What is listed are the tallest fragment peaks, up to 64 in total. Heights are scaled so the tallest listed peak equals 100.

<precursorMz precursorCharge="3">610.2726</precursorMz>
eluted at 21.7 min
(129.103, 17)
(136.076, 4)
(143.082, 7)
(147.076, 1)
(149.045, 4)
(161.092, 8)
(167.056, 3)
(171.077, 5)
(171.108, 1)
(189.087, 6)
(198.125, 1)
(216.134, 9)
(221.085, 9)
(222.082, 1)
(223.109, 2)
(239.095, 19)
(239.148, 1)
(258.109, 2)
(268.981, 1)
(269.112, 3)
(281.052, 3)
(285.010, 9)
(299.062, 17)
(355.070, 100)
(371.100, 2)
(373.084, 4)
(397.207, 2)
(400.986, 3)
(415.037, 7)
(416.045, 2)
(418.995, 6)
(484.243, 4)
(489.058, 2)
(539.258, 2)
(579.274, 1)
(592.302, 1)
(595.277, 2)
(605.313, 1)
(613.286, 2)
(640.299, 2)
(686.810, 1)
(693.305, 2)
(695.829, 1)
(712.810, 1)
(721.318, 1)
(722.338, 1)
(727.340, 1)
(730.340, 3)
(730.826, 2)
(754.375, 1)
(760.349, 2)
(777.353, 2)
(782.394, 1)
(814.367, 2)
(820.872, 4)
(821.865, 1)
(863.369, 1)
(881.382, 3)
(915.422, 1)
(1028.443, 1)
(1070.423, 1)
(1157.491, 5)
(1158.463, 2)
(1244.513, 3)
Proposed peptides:
  STSYNRGDSTFESKSY (secure, 99%)
Theoretical neutral mass: 1827.7911 Da
Bonds covered: 9 of 15
Taxon: Homo sapiens
Measured neutral mass: 1827.796 Da
Matched peaks:
(129.103, 17) = none
(136.076, 4) = imm. Y
(143.082, 7) = none
(147.076, 1) = none
(149.045, 4) = none
(161.092, 8) = a2+
(167.056, 3) = none
(171.077, 5) = b2-H2O+
(171.108, 1) = none
(189.087, 6) = b2+
(198.125, 1) = none
(216.134, 9) = none
(221.085, 9) = none
(222.082, 1) = none
(223.109, 2) = none
(239.095, 19) = none
(239.148, 1) = none
(258.109, 2) = b3-H2O+
(268.981, 1) = none
(269.112, 3) = y2+
(281.052, 3) = none
(285.010, 9) = none
(299.062, 17) = none
(355.070, 100) = none
(371.100, 2) = none
(373.084, 4) = none
(397.207, 2) = y3+
(400.986, 3) = none
(415.037, 7) = none
(416.045, 2) = none
(418.995, 6) = none
(484.243, 4) = y4+
(489.058, 2) = none
(539.258, 2) = none
(579.274, 1) = none
(592.302, 1) = none
(595.277, 2) = y5-H2O+
(605.313, 1) = none
(613.286, 2) = y5+
(640.299, 2) = none
(686.810, 1) = y12-H2O++
(693.305, 2) = none
(695.829, 1) = y12++
(712.810, 1) = none
(721.318, 1) = none
(722.338, 1) = none
(727.340, 1) = none
(730.340, 3) = none
(730.826, 2) = none
(754.375, 1) = none
(760.349, 2) = y6+
(777.353, 2) = y13++
(782.394, 1) = none
(814.367, 2) = none
(820.872, 4) = y14++
(821.865, 1) = none
(863.369, 1) = b8-H2O+
(881.382, 3) = b8+
(915.422, 1) = none
(1028.443, 1) = none
(1070.423, 1) = none
(1157.491, 5) = none
(1158.463, 2) = none
(1244.513, 3) = none

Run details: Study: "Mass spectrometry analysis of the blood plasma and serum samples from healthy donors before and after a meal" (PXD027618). Species of origin: Homo sapiens. The peptides were measured without protease digestion. Acquired on Q Exactive HF.